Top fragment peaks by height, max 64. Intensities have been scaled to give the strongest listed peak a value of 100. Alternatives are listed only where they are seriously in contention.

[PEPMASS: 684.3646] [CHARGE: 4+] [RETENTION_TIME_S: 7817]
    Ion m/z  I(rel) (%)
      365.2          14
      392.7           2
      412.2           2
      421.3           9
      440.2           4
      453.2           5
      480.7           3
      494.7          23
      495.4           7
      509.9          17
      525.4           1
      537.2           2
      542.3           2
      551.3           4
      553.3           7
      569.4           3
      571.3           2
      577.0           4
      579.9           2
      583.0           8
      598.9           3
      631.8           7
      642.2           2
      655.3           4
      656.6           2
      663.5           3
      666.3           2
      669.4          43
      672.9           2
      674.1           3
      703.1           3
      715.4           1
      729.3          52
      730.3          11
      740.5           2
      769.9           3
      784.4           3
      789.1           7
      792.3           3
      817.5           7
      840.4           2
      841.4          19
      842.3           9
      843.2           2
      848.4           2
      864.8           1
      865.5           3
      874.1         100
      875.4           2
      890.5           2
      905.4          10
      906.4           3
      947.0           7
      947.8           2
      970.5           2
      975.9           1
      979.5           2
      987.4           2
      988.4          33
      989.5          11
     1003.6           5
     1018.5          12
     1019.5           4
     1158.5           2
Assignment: (tmt)-GPTGIEGFP(ox)GPP(ox)GLP(ox)GAIIPGQTGNR (prob. 0.40)
Identified fragments: y7 at 729.3, y7²⁺ at 365.2, y12²⁺ at 598.9, y16²⁺ at 789.1, y18²⁺ at 874.1, b6 at 784.4, b7 at 841.4, b7²⁺ at 421.3, b8 at 988.4, b8²⁺ at 494.7, b14²⁺ at 769.9, b18²⁺ at 947.0, b19²⁺ at 1003.6, y7 isotope at 730.3, b8 isotope at 989.5

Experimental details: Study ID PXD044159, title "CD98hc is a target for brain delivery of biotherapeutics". Sample species: Homo sapiens. Proteolytic enzyme: trypsin. The instrument in this experiment was Orbitrap Fusion; ions were fragmented by CID. Expect fragment mass errors of up to 0.5 m/z.